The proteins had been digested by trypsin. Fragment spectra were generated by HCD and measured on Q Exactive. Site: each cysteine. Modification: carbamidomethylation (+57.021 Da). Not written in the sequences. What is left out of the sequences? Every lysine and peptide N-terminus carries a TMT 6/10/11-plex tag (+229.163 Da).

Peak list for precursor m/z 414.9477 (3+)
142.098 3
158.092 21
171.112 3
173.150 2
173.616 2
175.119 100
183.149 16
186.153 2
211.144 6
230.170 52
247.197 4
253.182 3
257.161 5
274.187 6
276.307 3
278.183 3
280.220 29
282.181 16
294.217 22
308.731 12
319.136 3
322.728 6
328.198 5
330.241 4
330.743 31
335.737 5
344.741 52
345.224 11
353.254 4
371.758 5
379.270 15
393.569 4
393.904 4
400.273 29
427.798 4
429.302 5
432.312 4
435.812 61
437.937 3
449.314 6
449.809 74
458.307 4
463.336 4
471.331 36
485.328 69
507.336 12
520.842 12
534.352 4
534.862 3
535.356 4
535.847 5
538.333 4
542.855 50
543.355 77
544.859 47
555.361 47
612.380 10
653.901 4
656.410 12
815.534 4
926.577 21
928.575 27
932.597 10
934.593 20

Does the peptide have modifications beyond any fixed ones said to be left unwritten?
No, none.

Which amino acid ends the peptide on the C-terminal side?
That is arginine (R).

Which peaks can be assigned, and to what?
175.119 y1, 274.187 y2, 345.224 y3, 458.307 y4, 555.361 y5, 278.183 y5 2+, 656.410 y6, 294.217 b1 2+, 344.741 b2 2+, 449.809 b4 2+, 485.328 b5 2+, 534.862 b6 2+, 158.092 y1-NH3, 257.161 y2-NH3, 328.198 y3-NH3, 538.333 y5-NH3, 335.737 b2-H2O 2+, 282.181 internal PIA, 230.170 intact tag

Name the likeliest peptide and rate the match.
KTPIAVR, 99%

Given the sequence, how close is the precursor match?
The calculated value is m/z 414.9481, and the resulting error is -1.0 ppm.

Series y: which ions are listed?
y1, y2, y3, y4, y5 and y6.

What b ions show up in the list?
b1, b2, b4, b5 and b6.

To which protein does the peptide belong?
Catalase (CAT, P04040), residues 106 to 112.